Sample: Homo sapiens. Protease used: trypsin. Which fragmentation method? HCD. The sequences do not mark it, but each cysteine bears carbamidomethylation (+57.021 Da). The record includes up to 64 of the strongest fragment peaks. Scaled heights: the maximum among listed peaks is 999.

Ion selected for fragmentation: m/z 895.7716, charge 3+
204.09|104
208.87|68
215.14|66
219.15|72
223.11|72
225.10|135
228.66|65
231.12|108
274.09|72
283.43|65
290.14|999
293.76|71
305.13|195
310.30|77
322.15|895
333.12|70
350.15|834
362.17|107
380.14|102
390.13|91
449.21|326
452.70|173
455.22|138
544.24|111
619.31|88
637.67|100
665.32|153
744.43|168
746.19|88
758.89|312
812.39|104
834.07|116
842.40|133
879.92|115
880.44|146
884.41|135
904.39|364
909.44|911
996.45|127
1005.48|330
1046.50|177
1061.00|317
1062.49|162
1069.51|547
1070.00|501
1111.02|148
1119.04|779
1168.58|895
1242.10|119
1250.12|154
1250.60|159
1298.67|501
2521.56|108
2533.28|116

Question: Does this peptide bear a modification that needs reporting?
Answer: None to report.

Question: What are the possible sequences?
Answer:
* WYVVQTNYDRWKHPFFLDDR, probability 99%

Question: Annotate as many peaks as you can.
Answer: y2 290.14, y7 909.44, a2 322.15, y18(2+) 1168.58, b2 350.15, y17(2+) 1119.04, y16(2+) 1069.51, y15(2+) 1005.48, b3 449.21, y16-NH3(2+) 1061.00, y11(2+) 758.89, y8 1046.50, y19(2+) 1250.12, y5 665.32, b13-NH3(2+) 880.44, y7(2+) 455.22, b13-H2O(2+) 879.92, y6 812.39

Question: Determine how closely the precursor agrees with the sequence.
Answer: Calculation gives m/z 895.7714, hence an error of +0.2 ppm.

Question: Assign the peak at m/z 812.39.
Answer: m/z 812.39 is labelled y6, which refers to the last 6 residues (FFLDDR), charge 1+.

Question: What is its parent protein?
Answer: Acid ceramidase (ASAH1, Q13510), residues 314 to 333.

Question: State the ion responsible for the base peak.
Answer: Ion: y2. m/z: 290.14. Corresponds to the last 2 residues (DR), charge 1+.